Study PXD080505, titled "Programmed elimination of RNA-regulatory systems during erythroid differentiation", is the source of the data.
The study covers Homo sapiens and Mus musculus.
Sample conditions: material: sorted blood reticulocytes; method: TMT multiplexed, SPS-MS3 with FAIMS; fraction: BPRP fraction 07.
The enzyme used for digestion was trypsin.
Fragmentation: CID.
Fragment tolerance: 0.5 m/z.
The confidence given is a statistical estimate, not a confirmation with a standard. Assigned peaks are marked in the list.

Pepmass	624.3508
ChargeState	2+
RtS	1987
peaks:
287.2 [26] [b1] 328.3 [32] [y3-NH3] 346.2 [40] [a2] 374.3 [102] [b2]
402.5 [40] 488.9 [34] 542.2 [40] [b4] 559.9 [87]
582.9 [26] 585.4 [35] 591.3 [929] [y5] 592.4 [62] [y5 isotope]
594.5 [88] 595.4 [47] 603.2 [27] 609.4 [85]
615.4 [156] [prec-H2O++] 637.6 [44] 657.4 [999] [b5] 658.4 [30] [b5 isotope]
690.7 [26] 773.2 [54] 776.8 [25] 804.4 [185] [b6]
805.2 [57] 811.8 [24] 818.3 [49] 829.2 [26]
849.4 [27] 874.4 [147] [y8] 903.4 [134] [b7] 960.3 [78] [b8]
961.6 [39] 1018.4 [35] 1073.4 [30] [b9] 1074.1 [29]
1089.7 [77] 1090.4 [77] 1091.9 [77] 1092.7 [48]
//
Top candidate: (+229.16)-GSPADFVGLR
Reliability: firm
Lower-ranked matches: none close
Mods: a TMT 6/10/11-plex tag on the N-terminus
Error: -0.2 ppm
Explained intensity: 72%
Bonds covered: 8 of 9
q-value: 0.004
Measured neutral mass: 1246.687 Da